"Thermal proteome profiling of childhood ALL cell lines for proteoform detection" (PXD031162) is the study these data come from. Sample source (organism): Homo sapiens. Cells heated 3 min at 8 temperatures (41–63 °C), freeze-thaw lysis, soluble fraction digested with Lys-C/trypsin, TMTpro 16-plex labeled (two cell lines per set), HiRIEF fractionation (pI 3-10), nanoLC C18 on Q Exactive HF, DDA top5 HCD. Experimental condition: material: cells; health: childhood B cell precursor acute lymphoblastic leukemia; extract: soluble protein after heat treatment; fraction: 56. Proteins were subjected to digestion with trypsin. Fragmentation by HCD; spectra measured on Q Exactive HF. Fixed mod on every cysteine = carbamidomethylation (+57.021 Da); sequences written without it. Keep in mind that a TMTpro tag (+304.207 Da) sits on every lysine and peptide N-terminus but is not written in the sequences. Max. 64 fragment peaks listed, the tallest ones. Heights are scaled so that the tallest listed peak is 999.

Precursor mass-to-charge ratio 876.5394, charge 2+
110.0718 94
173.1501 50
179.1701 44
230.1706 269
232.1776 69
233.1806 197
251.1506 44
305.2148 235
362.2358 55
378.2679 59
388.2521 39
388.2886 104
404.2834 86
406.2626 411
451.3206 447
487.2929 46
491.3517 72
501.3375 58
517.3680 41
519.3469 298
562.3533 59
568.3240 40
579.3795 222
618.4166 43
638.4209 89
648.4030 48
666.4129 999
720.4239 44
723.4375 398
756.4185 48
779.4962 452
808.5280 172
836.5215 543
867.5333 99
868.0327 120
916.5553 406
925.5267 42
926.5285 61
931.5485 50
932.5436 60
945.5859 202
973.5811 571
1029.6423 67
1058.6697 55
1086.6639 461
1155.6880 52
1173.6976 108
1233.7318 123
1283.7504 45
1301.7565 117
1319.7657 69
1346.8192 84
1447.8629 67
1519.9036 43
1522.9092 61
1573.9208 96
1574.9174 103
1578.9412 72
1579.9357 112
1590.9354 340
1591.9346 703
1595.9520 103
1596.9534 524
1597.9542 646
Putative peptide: TLFGLHLSQK
Estimated confidence: 0.99
Formula: C69[13C]14H136N16[15N]4O20
Calculated monoisotopic mass: 1751.0591 Da
Precursor error: +2.9 ppm
Share of listed intensity explained: 63%
Bonds covered: 9 of 9
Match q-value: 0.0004
Protein: Bifunctional purine biosynthesis protein ATIC (ATIC, P31939)
Species: Homo sapiens
Stretches of unproven order: none
Interpreted peaks: 666.4129 (b(3)), 973.5811 (b(6)), 836.5215 (b(5)), 1086.6639 (b(7)), 779.4962 (y(4)), 451.3206 (y(1)), 406.2626 (b(1)), 916.5553 (y(5)), 723.4375 (b(4)), 519.3469 (b(2)), 305.2148 (intact tag), 579.3795 (y(2)), 945.5859 (a(6)), 808.5280 (a(5)), 1233.7318 (y(8)), 868.0327 (parent-NH3^2), 1301.7565 (b(9)), 1173.6976 (b(8)), 867.5333 (parent-H2O^2), 110.0718 (imm(H)), 638.4209 (a(3)), 1346.8192 (y(9)), 491.3517 (a(2)), 1029.6423 (y(6)), 562.3533 (y(2)-NH3), 378.2679 (a(1)), 501.3375 (b(2)-H2O), 1058.6697 (a(7)), 1155.6880 (b(8)-H2O), 648.4030 (b(3)-H2O), 487.2929 (b(6)^2), 1283.7504 (b(9)-H2O), 251.1506 (int LH)